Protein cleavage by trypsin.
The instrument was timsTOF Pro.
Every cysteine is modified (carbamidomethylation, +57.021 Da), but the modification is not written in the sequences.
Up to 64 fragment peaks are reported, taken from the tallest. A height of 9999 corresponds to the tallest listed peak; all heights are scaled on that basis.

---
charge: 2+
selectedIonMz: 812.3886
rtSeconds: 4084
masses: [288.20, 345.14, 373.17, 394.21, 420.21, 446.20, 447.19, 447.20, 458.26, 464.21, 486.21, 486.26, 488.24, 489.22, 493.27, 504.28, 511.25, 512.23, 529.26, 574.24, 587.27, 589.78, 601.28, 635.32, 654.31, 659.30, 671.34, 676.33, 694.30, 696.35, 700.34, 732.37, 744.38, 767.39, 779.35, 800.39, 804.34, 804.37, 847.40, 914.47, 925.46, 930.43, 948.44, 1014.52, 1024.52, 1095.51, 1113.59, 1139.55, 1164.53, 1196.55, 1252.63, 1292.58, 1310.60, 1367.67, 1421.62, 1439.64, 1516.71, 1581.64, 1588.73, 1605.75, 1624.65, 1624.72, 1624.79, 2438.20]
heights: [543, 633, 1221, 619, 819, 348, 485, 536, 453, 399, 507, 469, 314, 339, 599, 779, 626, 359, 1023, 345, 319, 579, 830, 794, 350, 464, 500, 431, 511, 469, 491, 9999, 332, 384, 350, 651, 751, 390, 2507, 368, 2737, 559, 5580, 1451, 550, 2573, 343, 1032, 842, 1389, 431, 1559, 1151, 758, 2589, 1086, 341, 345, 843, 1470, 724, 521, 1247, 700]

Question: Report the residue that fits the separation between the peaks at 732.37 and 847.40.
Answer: The step is 115.03; aspartate (D) has residue mass 115.03 and matches it.

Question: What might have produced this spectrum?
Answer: AIENTFTDPMSEIR
Confidence: very high

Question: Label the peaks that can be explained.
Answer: 288.20: y2, 464.21: NTFT internal, 504.28: y4, 511.25: b5-18, 512.23: b5-17, 529.26: b5, 589.78: y10-18^2+, 635.32: y5, 659.30: b6-17, 676.33: b6, 732.37: y6, 847.40: y7, 930.43: y8-18, 948.44: y8, 1095.51: y9, 1196.55: y10, 1292.58: y11-18, 1310.60: y11, 1421.62: y12-18, 1439.64: y12
Apparently also in the isolation window: TGVDIDVGTALYASDK, charge 2, m/z 812.91; its peaks: 373.17: b4, 420.21: y4, 486.26: b5, 601.28: b6, 696.35: y6, 767.39: y7, 925.46: y9, 1024.52: y10, 1139.55: y11